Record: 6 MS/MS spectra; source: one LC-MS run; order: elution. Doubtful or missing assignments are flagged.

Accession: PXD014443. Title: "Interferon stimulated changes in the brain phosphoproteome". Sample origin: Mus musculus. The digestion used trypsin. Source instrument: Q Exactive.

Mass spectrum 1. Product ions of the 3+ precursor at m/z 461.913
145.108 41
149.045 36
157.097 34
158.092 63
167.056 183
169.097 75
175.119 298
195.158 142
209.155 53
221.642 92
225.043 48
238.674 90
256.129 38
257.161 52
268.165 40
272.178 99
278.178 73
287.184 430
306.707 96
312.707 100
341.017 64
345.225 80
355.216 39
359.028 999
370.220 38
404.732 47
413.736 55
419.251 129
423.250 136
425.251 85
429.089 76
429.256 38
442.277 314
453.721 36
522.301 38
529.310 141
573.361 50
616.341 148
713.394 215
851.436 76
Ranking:
  [iTRAQ4plex]-K[iTRAQ4plex]SS[Phospho]PSSPAVR [0.90]
  [iTRAQ4plex]-K[iTRAQ4plex]S[Phospho]SPSSPAVR [0.05]
Too few site-determining ions to place the modification firmly.
Backbone bonds with an ion: 7 of 9 | Measured neutral mass: 1382.717 Da | Stretches of unproven order: S2-S3, A8-V9
What each peak is for the leading candidate:
m/z 175.119: y1
m/z 345.225: y3
m/z 442.277: y4
m/z 221.642: y4^2+
m/z 529.310: y5
m/z 616.341: y6
m/z 713.394: y7
m/z 209.155: b1^2+
m/z 158.092: y1-NH3
m/z 257.161: y2-NH3
m/z 425.251: y4-NH3
m/z 573.361: b3-H3PO4
m/z 287.184: b3-H3PO4^2+
m/z 429.256: parent-H3PO4^3+
m/z 169.097: int(PA)
m/z 256.129: int(SPA)
m/z 268.165: int(PAV)
m/z 145.108: intact tag

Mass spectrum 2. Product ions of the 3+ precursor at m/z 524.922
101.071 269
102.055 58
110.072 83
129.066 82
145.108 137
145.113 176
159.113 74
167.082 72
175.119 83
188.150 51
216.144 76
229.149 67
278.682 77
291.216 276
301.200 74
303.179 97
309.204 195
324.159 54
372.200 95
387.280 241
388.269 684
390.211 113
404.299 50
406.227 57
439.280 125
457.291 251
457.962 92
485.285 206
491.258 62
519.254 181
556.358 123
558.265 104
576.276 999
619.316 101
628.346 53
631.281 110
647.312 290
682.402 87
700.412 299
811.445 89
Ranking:
  [iTRAQ4plex]-ASSEGAQGSVS[Phospho]PK[iTRAQ4plex] [0.99]
Backbone bonds with an ion: 7 of 12 | Measured neutral mass: 1571.744 Da | Stretches of unproven order: A1-S2, Q7-S11
What each peak is:
m/z 291.216: y1
m/z 388.269: y2
m/z 303.179: b2
m/z 390.211: b3
m/z 519.254: b4
m/z 576.276: b5
m/z 647.312: b6
m/z 457.291: y3-H3PO4
m/z 229.149: y3-H3PO4^2+
m/z 556.358: y4-H3PO4
m/z 278.682: y4-H3PO4^2+
m/z 700.412: y6-H3PO4
m/z 372.200: b3-H2O
m/z 558.265: b5-H2O
m/z 188.150: a1
m/z 491.258: a4
m/z 619.316: a6
m/z 129.066: int(GA)
m/z 101.071: imm(Q)
m/z 102.055: imm(E)
m/z 145.108: intact tag

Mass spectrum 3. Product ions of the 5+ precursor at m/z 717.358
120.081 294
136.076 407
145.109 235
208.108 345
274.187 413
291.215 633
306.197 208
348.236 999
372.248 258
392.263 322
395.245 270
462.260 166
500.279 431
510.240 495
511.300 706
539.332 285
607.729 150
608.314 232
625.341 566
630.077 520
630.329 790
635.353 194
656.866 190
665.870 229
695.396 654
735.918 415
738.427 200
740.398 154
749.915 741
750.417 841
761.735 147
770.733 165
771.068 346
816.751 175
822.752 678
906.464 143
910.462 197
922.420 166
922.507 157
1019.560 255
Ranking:
  [iTRAQ4plex]-ARPPEPRPPSTPAPPVRDSC[Carbamidomethyl]SS[Phospho]PPSLNYGK[iTRAQ4plex] [0.55]
  [iTRAQ4plex]-ARPPEPRPPSTPAPPVRDS[Phospho]C[Carbamidomethyl]SSPPSLNYGK[iTRAQ4plex] [0.15]
  [iTRAQ4plex]-ARPPEPRPPSTPAPPVRDSC[Carbamidomethyl]S[Phospho]SPPSLNYGK[iTRAQ4plex] [0.15]
Too few site-determining ions to place the modification firmly.
Measured neutral mass: 3581.754 Da
What each peak is for the leading candidate:
m/z 291.215: y1
m/z 348.236: y2
m/z 511.300: y3
m/z 625.341: y4
m/z 738.427: y5
m/z 922.507: y7
m/z 1019.560: y8
m/z 372.248: b2
m/z 695.396: b5
m/z 665.870: b11^2+
m/z 749.915: b13^2+
m/z 500.279: b13^3+
m/z 770.733: b20^3+
m/z 274.187: y1-NH3
m/z 608.314: y4-NH3
m/z 656.866: b11-H2O^2+
m/z 136.076: imm(Y)
m/z 145.109: intact tag
m/z 750.417: b13^2+ isotope
m/z 771.068: b20^3+ isotope

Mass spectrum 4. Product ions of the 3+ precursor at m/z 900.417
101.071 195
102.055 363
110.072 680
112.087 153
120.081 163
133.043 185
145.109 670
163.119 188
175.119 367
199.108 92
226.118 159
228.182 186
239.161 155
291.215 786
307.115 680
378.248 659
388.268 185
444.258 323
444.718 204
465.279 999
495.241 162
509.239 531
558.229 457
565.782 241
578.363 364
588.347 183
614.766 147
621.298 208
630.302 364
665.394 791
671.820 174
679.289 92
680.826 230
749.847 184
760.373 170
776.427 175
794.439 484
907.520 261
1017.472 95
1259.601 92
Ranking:
  [iTRAQ4plex]-ES[Phospho]SRSSQEIETSSC[Carbamidomethyl]LESLSSK[iTRAQ4plex] [0.35]
  [iTRAQ4plex]-ESS[Phospho]RSSQEIETSSC[Carbamidomethyl]LESLSSK[iTRAQ4plex] [0.30]
  [iTRAQ4plex]-ESSRS[Phospho]SQEIETSSC[Carbamidomethyl]LESLSSK[iTRAQ4plex] [0.15]
  [iTRAQ4plex]-ESSRSS[Phospho]QEIETSSC[Carbamidomethyl]LESLSSK[iTRAQ4plex] [0.15]
Too few site-determining ions to place the modification firmly.
Measured neutral mass: 2698.229 Da
What each peak is for the leading candidate:
m/z 291.215: y1
m/z 378.248: y2
m/z 465.279: y3
m/z 578.363: y4
m/z 665.394: y5
m/z 794.439: y6
m/z 907.520: y7
m/z 558.229: b8^2+
m/z 614.766: b9^2+
m/z 679.289: b10^2+
m/z 776.427: y6-H2O
m/z 760.373: b6-H3PO4
m/z 444.718: b7-H3PO4^2+
m/z 1017.472: b8-H3PO4
m/z 509.239: b8-H3PO4^2+
m/z 565.782: b9-H3PO4^2+
m/z 1259.601: b10-H3PO4
m/z 630.302: b10-H3PO4^2+
m/z 680.826: b11-H3PO4^2+
m/z 101.071: imm(Q)
m/z 102.055: imm(E)
m/z 112.087: imm(R-NH3)
m/z 133.043: imm(C(cam))
m/z 145.109: intact tag

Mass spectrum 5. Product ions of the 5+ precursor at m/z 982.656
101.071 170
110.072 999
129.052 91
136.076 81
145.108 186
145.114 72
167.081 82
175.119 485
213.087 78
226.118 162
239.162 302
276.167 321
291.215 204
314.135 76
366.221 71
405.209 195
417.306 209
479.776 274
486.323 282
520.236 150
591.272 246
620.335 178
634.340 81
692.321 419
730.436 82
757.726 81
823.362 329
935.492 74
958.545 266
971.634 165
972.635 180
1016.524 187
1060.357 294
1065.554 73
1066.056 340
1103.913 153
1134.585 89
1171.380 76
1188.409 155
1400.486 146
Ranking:
  [iTRAQ4plex]-K[iTRAQ4plex]PSELNGEAS[Phospho]K[iTRAQ4plex]SQEMVHLVNK[iTRAQ4plex]EPSET[Phospho]PDQC[Carbamidomethyl]MTADETR [0.25]
  [iTRAQ4plex]-K[iTRAQ4plex]PSELNGEASK[iTRAQ4plex]S[Phospho]QEMVHLVNK[iTRAQ4plex]EPSET[Phospho]PDQC[Carbamidomethyl]MTADETR [0.25]
  [iTRAQ4plex]-K[iTRAQ4plex]PSELNGEASK[iTRAQ4plex]SQEMVHLVNK[iTRAQ4plex]EPS[Phospho]ET[Phospho]PDQC[Carbamidomethyl]MTADETR [0.10]
  [iTRAQ4plex]-K[iTRAQ4plex]PSELNGEAS[Phospho]K[iTRAQ4plex]SQEMVHLVNK[iTRAQ4plex]EPS[Phospho]ETPDQC[Carbamidomethyl]MTADETR [0.10]
Too few site-determining ions to place the modification firmly.
Measured neutral mass: 4908.244 Da
What each peak is for the leading candidate:
m/z 175.119: y1
m/z 276.167: y2
m/z 405.209: y3
m/z 520.236: y4
m/z 591.272: y5
m/z 692.321: y6
m/z 823.362: y7
m/z 417.306: b1
m/z 730.436: b4
m/z 213.087: int(PD)
m/z 314.135: int(PSE)
m/z 101.071: imm(Q)
m/z 110.072: imm(H)
m/z 145.108: intact tag

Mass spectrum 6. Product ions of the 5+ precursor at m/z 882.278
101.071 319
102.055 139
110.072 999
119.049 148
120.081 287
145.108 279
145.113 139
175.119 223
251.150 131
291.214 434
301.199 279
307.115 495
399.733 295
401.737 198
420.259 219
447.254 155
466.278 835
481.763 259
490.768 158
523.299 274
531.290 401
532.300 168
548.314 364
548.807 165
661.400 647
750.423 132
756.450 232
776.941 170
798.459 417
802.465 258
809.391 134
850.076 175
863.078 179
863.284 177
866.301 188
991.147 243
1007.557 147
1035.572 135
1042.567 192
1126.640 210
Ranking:
  [iTRAQ4plex]-STQK[iTRAQ4plex]S[Phospho]PATAPK[iTRAQ4plex]PM[Oxidation]PPRPPLPNQQFGVSLQHLQEK[iTRAQ4plex] [0.75]
  [iTRAQ4plex]-S[Phospho]TQK[iTRAQ4plex]SPATAPK[iTRAQ4plex]PM[Oxidation]PPRPPLPNQQFGVSLQHLQEK[iTRAQ4plex] [0.10]
  [iTRAQ4plex]-ST[Phospho]QK[iTRAQ4plex]SPATAPK[iTRAQ4plex]PM[Oxidation]PPRPPLPNQQFGVSLQHLQEK[iTRAQ4plex] [0.05]
Too few site-determining ions to place the modification firmly.
Measured neutral mass: 4406.354 Da
What each peak is for the leading candidate:
m/z 291.214: y1
m/z 420.259: y2
m/z 548.314: y3
m/z 661.400: y4
m/z 798.459: y5
m/z 399.733: y5^2+
m/z 1126.640: y8
m/z 1042.567: b24^3+
m/z 531.290: y3-NH3
m/z 802.465: b5-H3PO4
m/z 401.737: b5-H3PO4^2+
m/z 756.450: b11-H3PO4^2+
m/z 251.150: int(HL)
m/z 101.071: imm(Q)
m/z 102.055: imm(E)
m/z 110.072: imm(H)
m/z 120.081: imm(F)
m/z 145.108: intact tag